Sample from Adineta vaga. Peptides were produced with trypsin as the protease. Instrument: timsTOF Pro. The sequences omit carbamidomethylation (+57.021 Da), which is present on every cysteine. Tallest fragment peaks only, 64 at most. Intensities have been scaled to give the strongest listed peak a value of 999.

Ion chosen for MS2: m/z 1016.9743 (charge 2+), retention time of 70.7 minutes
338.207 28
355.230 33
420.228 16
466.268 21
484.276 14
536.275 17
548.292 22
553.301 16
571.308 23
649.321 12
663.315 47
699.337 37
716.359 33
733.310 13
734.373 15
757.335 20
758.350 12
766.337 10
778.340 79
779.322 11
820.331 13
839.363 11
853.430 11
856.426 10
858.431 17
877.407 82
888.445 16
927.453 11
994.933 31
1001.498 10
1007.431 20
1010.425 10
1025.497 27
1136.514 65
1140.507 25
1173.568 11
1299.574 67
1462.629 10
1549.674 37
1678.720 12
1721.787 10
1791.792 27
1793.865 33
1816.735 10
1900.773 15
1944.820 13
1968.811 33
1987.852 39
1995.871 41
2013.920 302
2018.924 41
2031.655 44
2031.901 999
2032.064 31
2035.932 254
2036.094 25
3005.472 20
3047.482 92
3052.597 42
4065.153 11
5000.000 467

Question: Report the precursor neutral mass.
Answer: Neutral mass: 2031.934 Da; formula: (m/z − 1.00728) × 2.

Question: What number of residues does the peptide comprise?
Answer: The peptide has 16 residues.

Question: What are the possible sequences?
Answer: {"QLIESYYQMVDDQCLK": "near certain"}

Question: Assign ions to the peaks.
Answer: 338.21 [b3-NH3+], 355.23 [b3+], 420.23 [y3+], 466.27 [b4-H2O+], 484.28 [b4+], 548.29 [y4+], 553.30 [b5-H2O+], 571.31 [b5+], 663.32 [y5+], 716.36 [b6-H2O+], 734.37 [b6+], 766.34 [y12-H2O++], 778.34 [y6+], 877.41 [y7+], 1025.50 [b8+], 1136.51 [y9+], 1299.57 [y10+], 1462.63 [y11+], 1549.67 [y12+], 1678.72 [y13+], 1791.79 [y14+]

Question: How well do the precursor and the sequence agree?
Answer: Calculated m/z 1016.9714 implies an error of +2.9 ppm.

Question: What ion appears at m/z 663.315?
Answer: The peak at m/z 663.315 belongs to y5+, i.e. the last 5 residues (DQCLK), charge 1+.